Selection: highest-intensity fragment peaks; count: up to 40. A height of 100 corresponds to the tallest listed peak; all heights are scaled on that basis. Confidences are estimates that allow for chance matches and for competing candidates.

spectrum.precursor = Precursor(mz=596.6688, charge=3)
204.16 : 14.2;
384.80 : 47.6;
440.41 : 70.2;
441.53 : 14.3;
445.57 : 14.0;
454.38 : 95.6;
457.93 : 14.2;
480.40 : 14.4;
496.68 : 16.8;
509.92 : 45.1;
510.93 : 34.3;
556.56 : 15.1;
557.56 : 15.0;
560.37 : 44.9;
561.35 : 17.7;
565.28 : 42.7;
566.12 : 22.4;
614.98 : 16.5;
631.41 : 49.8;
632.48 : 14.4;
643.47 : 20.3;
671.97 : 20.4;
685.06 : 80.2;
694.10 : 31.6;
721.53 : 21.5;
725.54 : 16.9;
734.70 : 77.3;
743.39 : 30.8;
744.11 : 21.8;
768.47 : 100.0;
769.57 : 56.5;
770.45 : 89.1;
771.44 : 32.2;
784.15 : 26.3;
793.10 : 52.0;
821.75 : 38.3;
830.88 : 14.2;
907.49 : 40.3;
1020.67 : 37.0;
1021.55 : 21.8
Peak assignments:
y2 +GK: 204.16
y6: 560.37
y7 +A: 631.41
y8 +H: 768.47
y8++: 384.80
y10++ +HI: 509.92
b8: 770.45
b9 +H: 907.49
b10 +I: 1020.67
b12++ +HA: 614.98
b13++ +G: 643.47
b14++ +T: 694.10
b15++ +V: 743.39
b16++ +V: 793.10
b17++ +G: 821.75
b14-H2O++: 685.06
b16-H2O++: 784.15
b4 or b9++: 454.38
y6 M+1: 561.35
y7 M+1: 632.48
y8 M+1: 769.57
b8 M+1: 771.44
b10 M+1: 1021.55
Sequence: ALRLSGGDHIHAGTVVGK
Est. probability: 99%
Modified residues: none
Theoretical neutral mass: 1786.9802 Da
Error: +2.4 ppm
Bonds covered: 10 of 17
Source protein: Ribulose bisphosphate carboxylase large chain (rbcL, O03042)

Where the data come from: The sample was prepared from Arabidopsis thaliana. Sample details: strain: Col-0; material: whole seedlings; genotype: wild type; treatment: GFP-Trap pull-down; time: 2 weeks; medium: half-strength MS agar; extract: GFP-Trap co-immunoprecipitate, in-gel trypsin digest. Cleaved with trypsin. The spectra come from LTQ Orbitrap Velos, and fragmentation was by CID. Fragment masses are of low resolution, good to about 0.5 m/z.